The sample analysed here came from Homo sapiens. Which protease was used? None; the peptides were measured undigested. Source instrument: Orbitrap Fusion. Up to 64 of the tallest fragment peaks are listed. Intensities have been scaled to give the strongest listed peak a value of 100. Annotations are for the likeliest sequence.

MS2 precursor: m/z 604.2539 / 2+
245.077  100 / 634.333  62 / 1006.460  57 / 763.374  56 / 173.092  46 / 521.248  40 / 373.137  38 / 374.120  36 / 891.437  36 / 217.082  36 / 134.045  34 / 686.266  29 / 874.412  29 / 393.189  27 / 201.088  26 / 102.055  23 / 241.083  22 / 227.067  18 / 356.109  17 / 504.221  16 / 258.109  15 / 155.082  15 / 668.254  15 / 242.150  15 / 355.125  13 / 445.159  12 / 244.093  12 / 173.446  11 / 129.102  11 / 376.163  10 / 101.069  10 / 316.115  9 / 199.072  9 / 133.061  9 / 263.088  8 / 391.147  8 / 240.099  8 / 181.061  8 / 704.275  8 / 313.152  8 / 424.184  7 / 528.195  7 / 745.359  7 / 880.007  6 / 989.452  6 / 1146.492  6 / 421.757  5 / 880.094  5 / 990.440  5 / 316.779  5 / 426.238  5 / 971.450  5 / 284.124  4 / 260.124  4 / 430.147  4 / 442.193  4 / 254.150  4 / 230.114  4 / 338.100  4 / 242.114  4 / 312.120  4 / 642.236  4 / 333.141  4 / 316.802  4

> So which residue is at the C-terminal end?
Aspartate, i.e. D.

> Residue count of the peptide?
Number of residues: 11.

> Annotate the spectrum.
134.045 = y1 +D, 263.088 = y2 +E, 391.147 = y3 +Q, 245.077 = b2 +DE, 374.120 = b3 +E, 445.159 = b4 +A, 704.275 = b7 +TGT, 373.137 = y3-H2O, 227.067 = b2-H2O, 356.109 = b3-H2O, 528.195 = b5-H2O, 686.266 = b7-H2O, 217.082 = a2, 230.114 = internal-ATG, 242.114 = internal-TGT-H2O, 260.124 = internal-TGT, 102.055 = imm(E)

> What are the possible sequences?
DEEATGTIQED
Match probability: 99%
Not ruled out: none

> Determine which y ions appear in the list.
y1, y2 and y3.

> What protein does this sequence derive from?
Myosin regulatory light chain 12A (MYL12A, P19105), residues 110 to 120 (other genes whose proteins hold it: 1).